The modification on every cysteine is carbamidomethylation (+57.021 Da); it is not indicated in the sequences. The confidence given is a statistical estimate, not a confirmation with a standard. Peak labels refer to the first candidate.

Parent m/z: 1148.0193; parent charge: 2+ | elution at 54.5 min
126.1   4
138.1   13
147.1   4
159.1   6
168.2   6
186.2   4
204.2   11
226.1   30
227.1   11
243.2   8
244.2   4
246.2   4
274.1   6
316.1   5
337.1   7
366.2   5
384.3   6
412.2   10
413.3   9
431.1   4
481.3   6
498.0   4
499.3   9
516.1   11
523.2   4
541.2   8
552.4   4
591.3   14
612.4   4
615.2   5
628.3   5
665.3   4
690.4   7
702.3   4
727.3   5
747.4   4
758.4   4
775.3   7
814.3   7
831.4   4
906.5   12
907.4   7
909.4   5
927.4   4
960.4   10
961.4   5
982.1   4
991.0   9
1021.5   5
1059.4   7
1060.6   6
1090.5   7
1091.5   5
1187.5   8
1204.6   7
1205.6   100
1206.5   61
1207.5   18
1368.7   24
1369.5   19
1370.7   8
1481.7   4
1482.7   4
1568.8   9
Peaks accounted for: y1 147.1, y2 246.2, y5 591.3, y6 690.4, y8 906.5, y9 1021.5, y11 1205.6, y12 1368.7, y13 1481.7, y14 1568.8, b3 316.1, b5 541.2, b6 727.3, b7 814.3, b8 927.4, b10 1187.5, b5-H2O 523.2, b8-H2O 909.4, y8 13C 907.4, y11 13C 1206.5, y12 13C 1369.5, y13 13C 1482.7
Suggested sequence: ADEPQWSLYPSDSQ[Deamidated]VSEEVK
Confidence: 95%
Also possible: none
Modifications: deamidation on Q14
Elemental formula: C100H147N23O39
Calculated mass: 2294.0227 Da
Error: +0.6 ppm
Intensity explained: 51%
Backbone bonds with an ion: 13 of 19
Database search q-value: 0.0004
Protein: Secretogranin-1 (CHGB, P05060)
Precursor neutral mass: 2294.024 Da

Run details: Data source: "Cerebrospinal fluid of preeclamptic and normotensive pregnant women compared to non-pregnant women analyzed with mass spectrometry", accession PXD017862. The analysed material came from Homo sapiens. Recorded for this sample: material: cerebrospinal fluid. The digestion used trypsin. Setup: Orbitrap Fusion Lumos, HCD. The fragment scans are low resolution (about ±0.5 m/z).